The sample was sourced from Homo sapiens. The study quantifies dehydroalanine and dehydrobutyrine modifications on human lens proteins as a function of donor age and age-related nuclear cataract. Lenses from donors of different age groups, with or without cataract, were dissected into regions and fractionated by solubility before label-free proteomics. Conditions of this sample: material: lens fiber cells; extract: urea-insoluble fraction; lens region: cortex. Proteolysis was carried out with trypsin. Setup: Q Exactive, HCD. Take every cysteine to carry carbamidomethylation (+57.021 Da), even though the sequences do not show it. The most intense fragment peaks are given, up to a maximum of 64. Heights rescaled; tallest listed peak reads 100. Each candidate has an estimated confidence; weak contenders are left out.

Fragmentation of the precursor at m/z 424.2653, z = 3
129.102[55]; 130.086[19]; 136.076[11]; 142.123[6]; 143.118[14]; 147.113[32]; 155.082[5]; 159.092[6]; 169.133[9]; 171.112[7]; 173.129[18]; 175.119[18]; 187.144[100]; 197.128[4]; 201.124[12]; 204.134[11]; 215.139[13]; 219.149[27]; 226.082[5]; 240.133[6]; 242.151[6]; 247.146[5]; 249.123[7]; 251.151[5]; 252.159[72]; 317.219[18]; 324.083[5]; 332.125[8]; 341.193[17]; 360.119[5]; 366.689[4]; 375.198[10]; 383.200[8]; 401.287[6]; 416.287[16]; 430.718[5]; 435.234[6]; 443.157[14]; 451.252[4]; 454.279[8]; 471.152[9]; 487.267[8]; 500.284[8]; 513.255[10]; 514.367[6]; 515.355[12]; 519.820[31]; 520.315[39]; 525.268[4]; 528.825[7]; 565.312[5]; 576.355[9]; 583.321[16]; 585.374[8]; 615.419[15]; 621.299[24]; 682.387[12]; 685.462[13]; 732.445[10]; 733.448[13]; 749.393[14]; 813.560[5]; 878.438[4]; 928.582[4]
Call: TIQDKGIVVGIK
Confidence: secure, 99%
Mods: none; Formula: C57H103N15O17; Theoretical neutral mass: 1269.7656 Da; Explained intensity: 41%; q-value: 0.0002; Protein's organism: Homo sapiens; Precursor neutral mass: 1269.774 Da
Annotated peaks:
147.11: y_1
317.22: y_3
416.29: y_4
515.36: y_5
685.46: y_7
813.56: y_8
928.58: y_9
528.83: y_10^2
215.14: b_2
129.10: y_1-H2O
130.09: y_1-NH3
519.82: y_10-H2O^2
520.32: y_10-NH3^2
197.13: b_2-H2O
187.14: a_2